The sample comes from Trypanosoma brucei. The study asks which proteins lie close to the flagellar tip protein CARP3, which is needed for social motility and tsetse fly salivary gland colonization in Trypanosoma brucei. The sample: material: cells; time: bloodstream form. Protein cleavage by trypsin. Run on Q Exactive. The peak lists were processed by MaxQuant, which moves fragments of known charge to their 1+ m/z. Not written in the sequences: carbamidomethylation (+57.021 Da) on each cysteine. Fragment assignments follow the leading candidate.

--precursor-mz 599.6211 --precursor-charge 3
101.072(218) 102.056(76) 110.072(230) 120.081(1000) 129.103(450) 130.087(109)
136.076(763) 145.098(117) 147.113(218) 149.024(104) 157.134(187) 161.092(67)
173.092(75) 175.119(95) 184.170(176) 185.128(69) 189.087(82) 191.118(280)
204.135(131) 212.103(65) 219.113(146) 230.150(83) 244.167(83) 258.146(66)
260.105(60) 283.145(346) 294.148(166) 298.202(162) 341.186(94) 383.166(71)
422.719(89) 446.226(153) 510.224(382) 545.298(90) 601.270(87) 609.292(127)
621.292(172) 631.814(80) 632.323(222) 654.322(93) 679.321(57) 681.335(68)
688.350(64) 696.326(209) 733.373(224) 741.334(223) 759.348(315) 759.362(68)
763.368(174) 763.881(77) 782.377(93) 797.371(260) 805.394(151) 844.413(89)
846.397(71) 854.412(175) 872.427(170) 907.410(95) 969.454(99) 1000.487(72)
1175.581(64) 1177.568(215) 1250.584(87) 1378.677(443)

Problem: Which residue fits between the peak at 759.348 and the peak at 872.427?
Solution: gap=113.079; residue=leucine or isoleucine (L/I); residue mass=113.084

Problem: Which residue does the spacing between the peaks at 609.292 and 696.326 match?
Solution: The gap comes to 87.034. The residue that fits is serine (S), residue mass 87.032.

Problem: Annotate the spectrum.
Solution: 147.11 y1, 294.15 y2, 212.10 y3^2, 510.22 y4, 609.29 y5, 696.33 y6, 797.37 y7, 219.11 b2, 601.27 b6, 759.35 b8, 872.43 b9, 1000.49 b10, 129.10 y1-18, 130.09 y1-17, 230.15 y2-64, 446.23 y4-64, 545.30 y5-64, 632.32 y6-64, 733.37 y7-64, 1250.58 y12-17, 741.33 b8-18, 854.41 b9-18, 679.32 b14-17^2, 191.12 a2, 161.09 int TS-28, 189.09 int TS, 383.17 int ASSH, 101.07 imm(Q), 102.06 imm(E), 110.07 imm(H), 120.08 imm(F)

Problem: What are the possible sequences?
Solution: FASSHAGTLQTSVSEM(+15.99)K (confident, 99%)

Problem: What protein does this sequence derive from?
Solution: C2 domain-containing protein (Tb11.02.1980, Q385X5), residues 426 to 442.

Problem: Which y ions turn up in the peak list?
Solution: y1, y2, y3, y4, y5, y6 and y7.

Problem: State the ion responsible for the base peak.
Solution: At m/z 120.081: imm(F), corresponding to the immonium ion of phenylalanine.